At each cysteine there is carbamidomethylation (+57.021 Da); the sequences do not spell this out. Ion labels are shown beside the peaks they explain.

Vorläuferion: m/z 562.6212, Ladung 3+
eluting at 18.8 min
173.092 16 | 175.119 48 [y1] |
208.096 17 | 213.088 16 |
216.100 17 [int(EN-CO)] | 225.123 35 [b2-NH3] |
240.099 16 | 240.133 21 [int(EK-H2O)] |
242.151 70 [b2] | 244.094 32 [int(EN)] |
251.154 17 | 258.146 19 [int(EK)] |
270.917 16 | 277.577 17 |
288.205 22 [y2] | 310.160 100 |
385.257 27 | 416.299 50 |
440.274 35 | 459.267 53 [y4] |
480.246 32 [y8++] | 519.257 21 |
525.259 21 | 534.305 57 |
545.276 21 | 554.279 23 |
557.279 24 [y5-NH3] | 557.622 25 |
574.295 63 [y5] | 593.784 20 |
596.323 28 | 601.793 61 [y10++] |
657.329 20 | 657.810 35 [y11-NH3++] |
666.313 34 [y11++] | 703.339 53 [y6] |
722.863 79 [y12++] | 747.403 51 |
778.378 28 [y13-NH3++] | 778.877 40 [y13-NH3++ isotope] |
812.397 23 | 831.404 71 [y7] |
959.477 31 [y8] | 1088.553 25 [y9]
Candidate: LQLENEKQEN[Deamidated]GNLR
Certainty: near certain
Mods: deamidation on N10 | Calculated mass: 1684.8380 Da | Share of listed intensity explained: 58% | Bond coverage: 11 of 13 | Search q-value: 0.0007 | Neutral mass: 1684.842 Da | Stretches of unproven order: L1-Q2, G11-N12

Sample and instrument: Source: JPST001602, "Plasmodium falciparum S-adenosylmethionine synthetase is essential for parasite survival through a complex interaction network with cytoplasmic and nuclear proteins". Sample conditions: organism: Plasmodium falciparum; strain: NF54; extract: streptavidin pull-down of biotinylated proteins; method: nanoLC-MS/MS Orbitrap Exploris 480 DDA positive mode. Digestion protease: trypsin. The fragments were produced by HCD.